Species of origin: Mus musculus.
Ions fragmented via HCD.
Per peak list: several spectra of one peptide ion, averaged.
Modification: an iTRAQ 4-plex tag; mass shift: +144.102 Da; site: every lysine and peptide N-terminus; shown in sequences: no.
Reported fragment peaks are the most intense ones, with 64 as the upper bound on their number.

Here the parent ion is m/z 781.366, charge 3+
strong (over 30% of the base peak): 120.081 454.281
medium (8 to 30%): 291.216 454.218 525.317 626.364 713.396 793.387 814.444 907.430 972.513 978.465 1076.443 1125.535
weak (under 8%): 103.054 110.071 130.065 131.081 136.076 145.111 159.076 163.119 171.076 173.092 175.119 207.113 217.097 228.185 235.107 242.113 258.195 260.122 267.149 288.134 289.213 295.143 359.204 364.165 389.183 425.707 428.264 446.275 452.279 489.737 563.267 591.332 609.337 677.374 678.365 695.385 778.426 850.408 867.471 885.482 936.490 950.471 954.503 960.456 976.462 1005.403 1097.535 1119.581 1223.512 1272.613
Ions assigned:
ion	m/z
y_1 +K	291.216
y_2 +Y	454.281
y_3 +A	525.317
y_4 +T	626.364
y_5 +S	713.396
y_6 +T	814.444
y_7 +A	885.482
y_8 +S	972.513
y_9 +F	1119.581
b_1 +L	258.195
b_3 +ST	446.275
b_4 +Y	609.337
b_8	1005.403
b_9 +A	1076.443
b_10 +F	1223.512
y_5-H2O	695.385
y_7-H2O	867.471
y_8-H2O	954.503
b_3-H2O	428.264
b_4-H2O	591.332
b_5-H3PO4	678.365
b_6-H3PO4	793.387
b_7-H3PO4	850.408
b_8-H3PO4	907.430
b_9-H3PO4	978.465
b_10-H3PO4	1125.535
b_11-H3PO4	1272.613
int SA-CO	131.081
int SA	159.076
int AT	173.092
int FS-CO	207.113
int FS-H2O	217.097
int FS	235.107
int SAT-H2O	242.113
int SAT	260.122
int FF-CO	267.149
int FF	295.143
imm. F	120.081
imm. Y	136.076
whole tag	145.111
Matches:
* LSTYS(ph)DGGAFFSATSTAYK	0.98
Mods: phosphorylation on S5 | Monoisotopic mass: 2341.0759 Da | Explained intensity: 84% | Backbone bonds with an ion: 14 of 18 | Residues the ladder does not order: S2-T3, S5-G8